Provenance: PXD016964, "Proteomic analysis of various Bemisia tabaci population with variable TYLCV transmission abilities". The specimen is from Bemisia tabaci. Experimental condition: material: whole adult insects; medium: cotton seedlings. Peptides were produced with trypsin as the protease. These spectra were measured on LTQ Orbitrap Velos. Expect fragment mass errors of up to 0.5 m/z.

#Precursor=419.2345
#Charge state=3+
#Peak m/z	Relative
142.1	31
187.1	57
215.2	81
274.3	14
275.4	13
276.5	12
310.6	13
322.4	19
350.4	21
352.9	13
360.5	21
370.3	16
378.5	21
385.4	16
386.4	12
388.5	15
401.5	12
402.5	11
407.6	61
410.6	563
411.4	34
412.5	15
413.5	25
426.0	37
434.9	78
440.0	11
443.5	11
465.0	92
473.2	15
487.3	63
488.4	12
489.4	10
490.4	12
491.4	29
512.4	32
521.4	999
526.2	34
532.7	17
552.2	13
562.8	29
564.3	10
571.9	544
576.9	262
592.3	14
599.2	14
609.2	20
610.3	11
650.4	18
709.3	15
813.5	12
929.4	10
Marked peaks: 187.1 [a2], 215.2 [b2], 407.6 [y7++], 465.0 [y8++], 521.4 [y9++], 526.2 [y4], 562.8 [y10-H2O++], 571.9 [y10++]
Candidates:
  ITIDSSIIHEK (confidence 0.99)
Modified residues: none
Matched intensity: 54%
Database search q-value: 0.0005
Observed mass: 1254.682 Da